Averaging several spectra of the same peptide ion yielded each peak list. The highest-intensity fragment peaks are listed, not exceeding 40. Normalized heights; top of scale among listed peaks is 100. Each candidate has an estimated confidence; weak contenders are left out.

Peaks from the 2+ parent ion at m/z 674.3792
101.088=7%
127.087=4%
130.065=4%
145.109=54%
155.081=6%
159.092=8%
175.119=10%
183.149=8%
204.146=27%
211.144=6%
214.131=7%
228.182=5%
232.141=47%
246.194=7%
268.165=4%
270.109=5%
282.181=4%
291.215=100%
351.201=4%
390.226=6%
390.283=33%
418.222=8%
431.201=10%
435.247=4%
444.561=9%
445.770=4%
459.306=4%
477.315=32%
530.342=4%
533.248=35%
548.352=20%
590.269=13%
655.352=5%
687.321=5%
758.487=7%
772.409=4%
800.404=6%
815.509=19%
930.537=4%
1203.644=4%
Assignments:
int. GP-CO	127.087
whole tag	145.109
int. GP	155.081
imm W	159.092
int. PL-CO	183.149
a(1)	204.146
int. PL	211.144
b(1)	232.141
int. GPL	268.165
int. DGP	270.109
int. PLA	282.181
y(1)	291.215
a(2)	390.226
y(2)	390.283
b(2)	418.222
y(3)-H2O	459.306
y(3)	477.315
y(4)-H2O	530.342
b(3)	533.248
y(4)	548.352
b(4)	590.269
b(5)	687.321
y(6)	758.487
a(6)	772.409
b(6)	800.404
y(7)	815.509
y(8)	930.537
Possible identities:
1. [iTRAQ4plex]-SWDGPLASVK[iTRAQ4plex] (confidence 99%)
Molecular formula: C56[13C]6H98N14[15N]2O17 | Matched intensity: 86% | Cleavages seen: 9 of 9 | Order not shown by the fragments: none

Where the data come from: The sample is from Arabidopsis thaliana. Fragmentation: HCD.